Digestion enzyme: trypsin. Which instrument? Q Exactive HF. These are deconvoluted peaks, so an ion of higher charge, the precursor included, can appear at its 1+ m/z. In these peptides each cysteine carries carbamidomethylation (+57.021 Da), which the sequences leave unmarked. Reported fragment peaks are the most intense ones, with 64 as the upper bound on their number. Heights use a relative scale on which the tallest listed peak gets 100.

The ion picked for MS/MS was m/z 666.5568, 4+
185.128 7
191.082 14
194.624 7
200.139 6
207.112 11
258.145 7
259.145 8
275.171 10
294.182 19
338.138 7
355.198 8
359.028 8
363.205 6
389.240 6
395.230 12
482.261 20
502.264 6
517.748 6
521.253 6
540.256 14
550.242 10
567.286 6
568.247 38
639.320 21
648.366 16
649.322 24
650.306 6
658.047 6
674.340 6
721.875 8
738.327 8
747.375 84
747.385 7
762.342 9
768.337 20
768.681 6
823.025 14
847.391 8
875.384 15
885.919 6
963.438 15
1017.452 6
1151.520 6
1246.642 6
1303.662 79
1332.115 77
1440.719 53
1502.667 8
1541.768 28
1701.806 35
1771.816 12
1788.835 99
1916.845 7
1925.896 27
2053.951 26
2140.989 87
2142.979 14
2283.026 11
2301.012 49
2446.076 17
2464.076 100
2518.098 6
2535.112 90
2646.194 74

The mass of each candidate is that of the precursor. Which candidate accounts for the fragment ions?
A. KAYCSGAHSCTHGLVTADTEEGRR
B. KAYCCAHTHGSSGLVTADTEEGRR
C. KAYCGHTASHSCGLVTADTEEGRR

A fits best. Matched b and y ions: 22 for A, 14 for B and 14 for C.

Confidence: secure
Peak annotations:
ion	m/z
y3 2+	194.62
b2	200.14
y4 2+	259.15
b3	363.21
y9 2+	517.75
y10 2+	567.29
b7	738.33
y6	747.38
a8	847.39
b8	875.38
y16-H2O 2+	885.92
y9-NH3	1017.45
y11	1246.64
y12	1303.66
parent 2+	1332.12
y13	1440.72
y14	1541.77
y15	1701.81
y16-NH3	1771.82
y16	1788.84
b18	1916.85
y17	1925.90
y19	2053.95
y20	2140.99
y21	2301.01
y22-H2O	2446.08
y22	2464.08
y23-NH3	2518.10
y23	2535.11